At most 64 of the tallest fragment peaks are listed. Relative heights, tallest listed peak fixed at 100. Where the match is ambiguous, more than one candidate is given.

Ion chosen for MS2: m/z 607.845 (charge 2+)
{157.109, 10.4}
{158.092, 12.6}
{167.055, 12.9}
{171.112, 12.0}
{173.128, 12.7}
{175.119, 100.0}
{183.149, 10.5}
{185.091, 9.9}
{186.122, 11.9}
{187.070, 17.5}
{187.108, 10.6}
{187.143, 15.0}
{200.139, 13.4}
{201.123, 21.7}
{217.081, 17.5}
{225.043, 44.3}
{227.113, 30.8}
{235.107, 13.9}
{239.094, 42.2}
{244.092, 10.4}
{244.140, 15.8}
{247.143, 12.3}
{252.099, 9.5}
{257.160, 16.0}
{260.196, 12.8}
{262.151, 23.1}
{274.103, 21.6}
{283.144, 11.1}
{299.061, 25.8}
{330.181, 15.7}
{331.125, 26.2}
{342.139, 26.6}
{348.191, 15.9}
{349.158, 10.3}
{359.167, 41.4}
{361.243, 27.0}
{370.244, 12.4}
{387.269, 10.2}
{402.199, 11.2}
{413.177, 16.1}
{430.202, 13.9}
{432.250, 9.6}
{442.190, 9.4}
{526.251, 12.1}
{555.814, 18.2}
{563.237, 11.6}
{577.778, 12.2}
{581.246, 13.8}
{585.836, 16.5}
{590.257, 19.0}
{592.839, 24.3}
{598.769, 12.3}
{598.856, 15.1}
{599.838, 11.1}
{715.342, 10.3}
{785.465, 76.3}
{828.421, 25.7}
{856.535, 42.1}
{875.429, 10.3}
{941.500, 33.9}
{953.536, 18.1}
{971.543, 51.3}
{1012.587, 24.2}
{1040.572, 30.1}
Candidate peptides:
- SRDAPTSLLVR [confident]
Explained intensity: 45%; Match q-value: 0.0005; Order taken from the database: S1-R2, P5-S7
What each peak is: y1-H2O+ = 157.109 | y1-NH3+ = 158.092 | internal-SL-CO = 173.128 | y1+ = 175.119 | internal-DA = 187.070 | internal-SL = 201.123 | b2-NH3+ = 227.113 | b2+ = 244.140 | y2-NH3+ = 257.160 | b3-NH3+ = 342.139 | b3+ = 359.167 | y3-NH3+ = 370.244 | y3+ = 387.269 | b4-NH3+ = 413.177 | b4+ = 430.202 | y10-NH3++ = 555.814 | b7+ = 715.342 | b8+ = 828.421 | y8+ = 856.535 | b9+ = 941.500 | y9-H2O+ = 953.536 | y9+ = 971.543 | b10+ = 1040.572

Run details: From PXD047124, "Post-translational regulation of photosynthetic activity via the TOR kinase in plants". The biological material was derived from Nicotiana benthamiana. Conditions of this sample: material: leaf. Digestion: trypsin. The spectra come from Q Exactive, and fragmentation was by HCD.